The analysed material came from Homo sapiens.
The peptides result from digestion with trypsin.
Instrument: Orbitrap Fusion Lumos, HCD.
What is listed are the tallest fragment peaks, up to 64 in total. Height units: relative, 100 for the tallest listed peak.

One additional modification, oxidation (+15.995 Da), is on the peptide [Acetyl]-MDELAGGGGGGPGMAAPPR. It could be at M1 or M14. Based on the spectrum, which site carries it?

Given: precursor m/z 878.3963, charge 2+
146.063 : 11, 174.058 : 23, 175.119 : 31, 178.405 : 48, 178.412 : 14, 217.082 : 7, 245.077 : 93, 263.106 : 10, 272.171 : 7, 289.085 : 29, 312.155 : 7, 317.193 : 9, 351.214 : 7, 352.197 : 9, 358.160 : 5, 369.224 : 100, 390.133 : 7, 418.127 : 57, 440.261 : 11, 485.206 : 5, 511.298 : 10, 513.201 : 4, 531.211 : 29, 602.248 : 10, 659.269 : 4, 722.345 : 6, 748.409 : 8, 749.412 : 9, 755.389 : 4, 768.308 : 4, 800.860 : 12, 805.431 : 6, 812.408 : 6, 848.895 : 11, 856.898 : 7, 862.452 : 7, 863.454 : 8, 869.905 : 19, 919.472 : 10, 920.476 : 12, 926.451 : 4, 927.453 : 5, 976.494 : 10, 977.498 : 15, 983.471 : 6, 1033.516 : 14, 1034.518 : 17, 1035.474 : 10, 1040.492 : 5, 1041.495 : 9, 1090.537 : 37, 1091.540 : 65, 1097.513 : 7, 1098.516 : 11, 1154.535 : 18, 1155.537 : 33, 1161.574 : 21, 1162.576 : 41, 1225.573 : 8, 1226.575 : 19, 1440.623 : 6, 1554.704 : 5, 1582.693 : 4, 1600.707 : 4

b2 at 289.085, b3 at 418.127 and b4 at 531.211: consistent with M14, not with M1. The modification is assigned to M14: [Acetyl]-MDELAGGGGGGPGM[Oxidation]AAPPR.

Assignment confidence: very strong, 99%
Peak assignments: 146.06 [a1], 174.06 [b1], 175.12 [y1], 272.17 [y2], 289.09 [b2], 351.21 [y3-18], 352.20 [y3-17], 358.16 [internal-DEL], 369.22 [y3], 390.13 [a3], 418.13 [b3], 440.26 [y4], 511.30 [y5], 513.20 [b4-18], 531.21 [b4], 602.25 [b5], 659.27 [b6], 748.41 [y8-64], 805.43 [y9-64], 812.41 [y8], 862.45 [y10-64], 863.45 [y10-64 M+1], 919.47 [y11-64], 926.45 [y10], 927.45 [y10 M+1], 976.49 [y12-64], 983.47 [y11], 1033.52 [y13-64], 1034.52 [y13-64 M+1], 1040.49 [y12], 1090.54 [y14-64], 1097.51 [y13], 1154.54 [y14], 1161.57 [y15-64], 1225.57 [y15]